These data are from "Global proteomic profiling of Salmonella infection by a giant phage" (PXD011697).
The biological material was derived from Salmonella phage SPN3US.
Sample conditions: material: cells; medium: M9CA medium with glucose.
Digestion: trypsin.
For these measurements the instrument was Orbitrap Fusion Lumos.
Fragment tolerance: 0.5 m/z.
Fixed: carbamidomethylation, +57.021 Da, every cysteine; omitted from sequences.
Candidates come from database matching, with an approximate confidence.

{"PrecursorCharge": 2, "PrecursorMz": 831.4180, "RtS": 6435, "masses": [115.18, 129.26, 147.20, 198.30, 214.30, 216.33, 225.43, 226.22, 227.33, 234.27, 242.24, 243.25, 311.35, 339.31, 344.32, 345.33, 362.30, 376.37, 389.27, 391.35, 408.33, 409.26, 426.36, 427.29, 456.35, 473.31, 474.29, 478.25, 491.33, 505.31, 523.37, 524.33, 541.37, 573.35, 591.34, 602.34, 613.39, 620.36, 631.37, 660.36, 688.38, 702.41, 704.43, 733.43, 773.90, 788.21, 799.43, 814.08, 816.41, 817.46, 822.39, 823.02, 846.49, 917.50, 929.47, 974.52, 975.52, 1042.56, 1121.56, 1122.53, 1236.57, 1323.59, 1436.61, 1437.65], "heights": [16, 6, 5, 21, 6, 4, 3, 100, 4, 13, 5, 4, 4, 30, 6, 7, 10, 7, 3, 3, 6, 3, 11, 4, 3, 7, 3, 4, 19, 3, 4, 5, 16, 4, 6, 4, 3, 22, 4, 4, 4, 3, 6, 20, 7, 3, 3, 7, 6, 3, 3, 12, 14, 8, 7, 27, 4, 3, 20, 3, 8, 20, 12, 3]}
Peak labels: 147.20 (y1) | 234.27 (y2) | 362.30 (y3) | 491.33 (y4) | 620.36 (y5) | 733.43 (y6) | 846.49 (y7) | 917.50 (y8) | 974.52 (y9) | 1121.56 (y10) | 1236.57 (y11) | 1323.59 (y12) | 1436.61 (y13) | 226.22 (b2) | 339.31 (b3) | 426.36 (b4) | 541.37 (b5) | 688.38 (b6) | 816.41 (b8) | 929.47 (b9) | 1042.56 (b10) | 129.26 (y1-H2O) | 216.33 (y2-H2O) | 344.32 (y3-H2O) | 345.33 (y3-NH3) | 473.31 (y4-H2O) | 602.34 (y5-H2O) | 408.33 (b4-H2O) | 523.37 (b5-H2O) | 524.33 (b5-NH3) | 799.43 (b8-NH3) | 198.30 (a2) | 311.35 (a3) | 660.36 (a6) | 427.29 (b4 isotope) | 817.46 (b8 isotope) | 975.52 (y9 isotope) | 1122.53 (y10 isotope) | 1437.65 (y13 isotope)
Putative peptide: PQLSDFGALLEEQSK
P(correct): 0.99
Calculated monoisotopic mass: 1660.8308 Da
Precursor error: -5.6 ppm
Intensity explained: 79%
Neutral mass: 1660.821 Da
Peptide ends: one end was not made by the enzyme